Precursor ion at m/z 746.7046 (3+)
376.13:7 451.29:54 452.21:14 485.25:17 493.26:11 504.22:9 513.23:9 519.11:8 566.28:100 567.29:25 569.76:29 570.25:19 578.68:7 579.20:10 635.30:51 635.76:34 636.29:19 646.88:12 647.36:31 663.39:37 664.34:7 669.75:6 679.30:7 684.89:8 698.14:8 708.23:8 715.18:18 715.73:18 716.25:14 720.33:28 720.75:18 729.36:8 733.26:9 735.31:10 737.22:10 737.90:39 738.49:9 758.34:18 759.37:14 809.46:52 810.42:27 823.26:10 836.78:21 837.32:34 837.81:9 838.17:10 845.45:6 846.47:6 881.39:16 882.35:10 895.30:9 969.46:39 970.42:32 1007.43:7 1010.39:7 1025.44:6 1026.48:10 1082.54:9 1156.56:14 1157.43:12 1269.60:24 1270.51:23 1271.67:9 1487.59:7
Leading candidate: [+304.2071]-GMGLSMGSMIC[+57.0215]GWDK[+304.2071] (0.99)
PTMs: a TMTpro tag on the N-terminus, carbamidomethylation on C11 and a TMTpro tag on K15
Monoisotopic mass: 2237.0962 Da
Error: -1.9 ppm
Intensity explained: 57%
Source protein: Proteasome subunit beta type-8 (PSMB8, P28062)
Location: 164-178
Species: Homo sapiens
Stretches of unproven order: G1-M2, G3-L4, S5-M6, G7-S8, G12-W13
Peak identities:
mz,ion
451.29,y1
566.28,y2
809.46,y4
969.46,y5
485.25,y5++
1082.54,y6
679.30,y9++
493.26,b2
663.39,b4
881.39,b6
1025.44,b8
513.23,b8++
1156.56,b9
579.20,b9++
1269.60,b10
635.30,b10++
715.73,b11++
837.32,b13++
1007.43,b8-H2O
504.22,b8-H2O++
569.76,b9-H2O++
452.21,y1 M+1
567.29,y2 M+1
664.34,b4 M+1
810.42,y4 M+1
882.35,b6 M+1
1157.43,b9 M+1
1270.51,b10 M+1

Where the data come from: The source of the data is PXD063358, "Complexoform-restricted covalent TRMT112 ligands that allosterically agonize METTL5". The analysed material came from Homo sapiens. Experimental condition: strain: Ramos; material: cells; extract: streptavidin enrichment of probe-labelled proteins (protein-directed ABPP); method: TMT multiplex, MS3, Orbitrap; multiplexed conditions: DMSO or competitors FWG-1A, FWG-1B, FWG-2A, FWG-2B (50 µM, 3 h) followed by alkyne probes FWG-3A, FWG-3B, FWG-4A, FWG-4B (10 µM, 1 h); fraction: 10. The peptides result from digestion with trypsin. Fragmentation = CID. Low-resolution MS/MS; allow 0.5 m/z on fragment masses.